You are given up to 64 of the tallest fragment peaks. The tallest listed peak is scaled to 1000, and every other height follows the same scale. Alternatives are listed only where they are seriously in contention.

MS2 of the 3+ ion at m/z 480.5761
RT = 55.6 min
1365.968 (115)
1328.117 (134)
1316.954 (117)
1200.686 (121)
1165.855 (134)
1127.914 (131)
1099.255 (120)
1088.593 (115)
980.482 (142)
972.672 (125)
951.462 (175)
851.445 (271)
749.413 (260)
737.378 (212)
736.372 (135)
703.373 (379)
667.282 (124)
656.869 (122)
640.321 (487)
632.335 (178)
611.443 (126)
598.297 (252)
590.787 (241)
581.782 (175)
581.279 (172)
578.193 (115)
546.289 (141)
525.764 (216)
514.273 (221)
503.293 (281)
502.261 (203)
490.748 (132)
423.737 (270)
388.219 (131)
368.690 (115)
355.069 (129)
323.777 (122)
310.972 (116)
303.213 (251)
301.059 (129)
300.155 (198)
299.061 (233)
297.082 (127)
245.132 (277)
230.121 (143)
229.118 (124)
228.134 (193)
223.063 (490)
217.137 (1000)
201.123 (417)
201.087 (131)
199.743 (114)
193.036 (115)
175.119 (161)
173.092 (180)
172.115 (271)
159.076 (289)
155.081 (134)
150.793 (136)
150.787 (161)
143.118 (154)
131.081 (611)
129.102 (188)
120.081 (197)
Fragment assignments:
129.102: y1-H2O
217.137: a2
245.132: b2
368.690: y7 2+
388.219: y4
502.261: y5
598.297: y11 2+
736.372: y7
951.462: y9
Sequence: MIMINTPHNPSGK
ID confidence: very likely
Modified residues: none
Monoisotopic mass: 1438.7061 Da
Share of listed intensity explained: 19%
Cleavages seen: 5 of 12
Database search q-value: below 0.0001
Observed mass: 1438.706 Da

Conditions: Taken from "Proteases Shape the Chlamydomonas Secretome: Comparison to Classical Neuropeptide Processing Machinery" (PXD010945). Sample species: Chlamydomonas reinhardtii. The protease used was trypsin. Spectrometer: Orbitrap Fusion.